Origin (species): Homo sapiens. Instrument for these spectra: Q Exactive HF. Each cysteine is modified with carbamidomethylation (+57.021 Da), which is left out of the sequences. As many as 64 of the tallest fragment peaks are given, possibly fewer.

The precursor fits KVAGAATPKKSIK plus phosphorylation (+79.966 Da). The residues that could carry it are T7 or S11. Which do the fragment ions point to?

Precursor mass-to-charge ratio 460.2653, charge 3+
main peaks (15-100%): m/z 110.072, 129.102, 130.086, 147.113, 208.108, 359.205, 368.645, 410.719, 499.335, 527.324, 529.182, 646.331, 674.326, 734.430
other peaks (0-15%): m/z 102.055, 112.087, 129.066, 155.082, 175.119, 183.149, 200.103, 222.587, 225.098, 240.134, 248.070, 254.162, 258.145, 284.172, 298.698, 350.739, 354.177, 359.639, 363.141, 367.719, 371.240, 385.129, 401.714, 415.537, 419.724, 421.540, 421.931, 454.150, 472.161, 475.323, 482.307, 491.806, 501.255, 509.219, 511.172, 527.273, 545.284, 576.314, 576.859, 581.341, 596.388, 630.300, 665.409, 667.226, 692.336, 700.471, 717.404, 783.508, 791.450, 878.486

For y6²⁺ at 350.739, y4 at 475.323 and y6 at 700.471, T7 gives a match and placement on S11 gives none. The modification is located at T7, i.e. KVAGAAT[Phospho]PKKSIK.

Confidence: almost certain, 99%
Explained peaks: 147.113 y1 +K, 475.323 y4 +KSI, 700.471 y6 +PK, 350.739 y6²⁺, 576.314 y11²⁺, 129.102 y1-H2O, 130.086 y1-NH3, 783.508 y7-H3PO4, 491.806 y10-H3PO4²⁺, 527.324 y11-H3PO4²⁺, 576.859 y12-H3PO4²⁺, 581.341 b7-H3PO4